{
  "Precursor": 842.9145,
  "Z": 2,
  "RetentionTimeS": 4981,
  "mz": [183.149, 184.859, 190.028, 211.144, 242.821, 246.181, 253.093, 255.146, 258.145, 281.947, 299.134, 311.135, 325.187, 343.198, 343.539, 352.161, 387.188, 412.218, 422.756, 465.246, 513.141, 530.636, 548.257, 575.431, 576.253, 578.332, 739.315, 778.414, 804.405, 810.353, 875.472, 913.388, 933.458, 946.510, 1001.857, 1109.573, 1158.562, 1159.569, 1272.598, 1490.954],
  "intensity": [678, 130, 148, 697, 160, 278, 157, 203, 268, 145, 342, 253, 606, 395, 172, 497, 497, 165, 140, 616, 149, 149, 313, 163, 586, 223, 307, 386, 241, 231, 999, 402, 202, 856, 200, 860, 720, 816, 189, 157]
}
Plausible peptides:
1. [Gln->pyro-Glu]-QAQAGHYAPAIQQYR	90%
Mods: cyclisation to pyroglutamate on the N-terminus | Formula: C75H109N23O22 | Monoisotopic mass: 1683.8118 Da | Error: +1.6 ppm | Share of listed intensity explained: 37% | Bond coverage: 5 of 14 | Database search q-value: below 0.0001 | Species: Chlorobaculum tepidum | Order taken from the database: Q1-Q3, A4-H6, A10-R15
Peak assignments: 875.472 y7; 1109.573 y9; 946.510 y8; 465.246 y8-NH3(2+); 576.253 b6; 778.414 y6; 548.257 a6; 739.315 b7; 311.135 b3; 810.353 b8
Probably co-isolated: NSPINPQETNDLDVK (2+, m/z 842.41): 246.181 y2; 299.134 b3; 412.218 b4; 804.405 y7; 933.458 y8; 1158.562 y10; 1272.598 y11

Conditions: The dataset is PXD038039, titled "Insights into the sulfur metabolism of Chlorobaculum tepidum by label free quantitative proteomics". The sample was sourced from Chlorobaculum tepidum TLS. Label-free proteomics of the green sulfur bacterium Chlorobaculum tepidum at different metabolic states: sulfur production (10 h), start (20 h) and end (40 h) of sulfur consumption after incubation. Whole cell lysates and purified extracellular sulfur globules were analysed. Digested with trypsin. Fragmentation mode: HCD.